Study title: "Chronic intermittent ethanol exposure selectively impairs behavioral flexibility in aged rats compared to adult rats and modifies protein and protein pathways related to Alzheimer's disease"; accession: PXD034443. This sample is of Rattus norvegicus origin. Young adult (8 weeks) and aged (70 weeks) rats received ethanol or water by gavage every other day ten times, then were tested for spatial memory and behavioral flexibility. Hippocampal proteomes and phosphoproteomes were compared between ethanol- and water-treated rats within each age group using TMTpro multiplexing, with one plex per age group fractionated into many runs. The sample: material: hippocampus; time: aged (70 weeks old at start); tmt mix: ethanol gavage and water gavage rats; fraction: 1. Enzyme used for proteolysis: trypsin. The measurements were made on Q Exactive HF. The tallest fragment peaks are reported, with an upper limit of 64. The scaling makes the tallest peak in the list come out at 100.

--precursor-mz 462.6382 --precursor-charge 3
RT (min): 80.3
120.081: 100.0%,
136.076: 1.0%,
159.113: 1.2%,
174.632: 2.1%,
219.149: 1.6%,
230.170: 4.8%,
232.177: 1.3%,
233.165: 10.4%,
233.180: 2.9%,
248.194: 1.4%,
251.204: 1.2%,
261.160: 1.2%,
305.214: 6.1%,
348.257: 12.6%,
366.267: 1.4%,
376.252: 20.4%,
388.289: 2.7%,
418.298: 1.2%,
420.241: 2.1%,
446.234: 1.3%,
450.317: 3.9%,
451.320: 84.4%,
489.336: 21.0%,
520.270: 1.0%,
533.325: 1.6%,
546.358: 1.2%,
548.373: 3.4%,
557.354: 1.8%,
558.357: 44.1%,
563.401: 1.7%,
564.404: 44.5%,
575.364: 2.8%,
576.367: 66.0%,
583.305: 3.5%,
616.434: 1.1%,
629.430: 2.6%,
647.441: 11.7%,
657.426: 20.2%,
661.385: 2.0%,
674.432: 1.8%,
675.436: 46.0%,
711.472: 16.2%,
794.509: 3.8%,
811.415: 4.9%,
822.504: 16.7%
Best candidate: [+304.2071]-AISVFIK[+304.2071], probability 0.45 or [+304.2071]-AISVFLK[+304.2071], probability 0.45 or [+304.2071]-ALSVFIK[+304.2071], probability 0.10
The sequence fits with Ile and with Leu.
Precursor neutral mass: 1384.893 Da
Explained peaks for the first candidate:
- y1, 451.320
- y2, 564.404
- y3, 711.472
- b1, 376.252
- b2, 489.336
- b3, 576.367
- b4, 675.436
- b5, 822.504
- b3-H2O, 558.357
- b4-H2O, 657.426
- a1, 348.257
- a3, 548.373
- a4, 647.441
- a5, 794.509
- int. FI-CO, 233.165
- int. FI, 261.160
- F immonium, 120.081
- whole tag, 305.214